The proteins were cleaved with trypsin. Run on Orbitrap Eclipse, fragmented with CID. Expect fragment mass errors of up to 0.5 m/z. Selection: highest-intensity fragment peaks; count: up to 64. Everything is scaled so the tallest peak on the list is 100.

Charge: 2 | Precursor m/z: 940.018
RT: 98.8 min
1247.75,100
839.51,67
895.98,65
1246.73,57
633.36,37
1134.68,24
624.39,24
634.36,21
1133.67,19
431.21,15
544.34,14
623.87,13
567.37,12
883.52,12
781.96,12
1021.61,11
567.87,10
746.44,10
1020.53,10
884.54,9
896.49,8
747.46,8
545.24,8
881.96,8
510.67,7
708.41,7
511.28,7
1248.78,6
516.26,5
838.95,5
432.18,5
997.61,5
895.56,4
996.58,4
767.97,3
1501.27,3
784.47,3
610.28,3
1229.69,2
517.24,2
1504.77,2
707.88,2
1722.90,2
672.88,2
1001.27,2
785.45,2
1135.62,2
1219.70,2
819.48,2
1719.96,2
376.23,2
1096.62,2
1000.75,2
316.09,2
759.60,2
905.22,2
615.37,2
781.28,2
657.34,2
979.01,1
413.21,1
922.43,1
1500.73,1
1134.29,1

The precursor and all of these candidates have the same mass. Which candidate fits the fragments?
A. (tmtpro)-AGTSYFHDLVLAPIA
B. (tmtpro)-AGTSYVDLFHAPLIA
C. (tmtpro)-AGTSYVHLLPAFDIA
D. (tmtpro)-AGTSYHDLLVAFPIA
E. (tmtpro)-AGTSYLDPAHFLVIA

Choose C, (tmtpro)-AGTSYVHLLPAFDIA. Compare the matched b and y ions: 5 for A, 12 for B, 17 for C, 5 for D and 5 for E.

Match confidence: confident
Fragment matches:
- 633.36: y6+
- 746.44: y7+ +L
- 996.58: y9+ +HL
- 376.23: b1+ +(tmtpro)-A
- 784.47: b5+
- 883.52: b6+ +V
- 1020.53: b7+ +H
- 1133.67: b8+ +L
- 567.37: b8++
- 1246.73: b9+ +L
- 623.87: b9++
- 838.95: b13++
- 895.98: b14++ +I
- 615.37: y6-H2O+
- 516.26: b3-H2O+
- 1229.69: b9-NH3+
- 517.24: b3-H2O+ M+1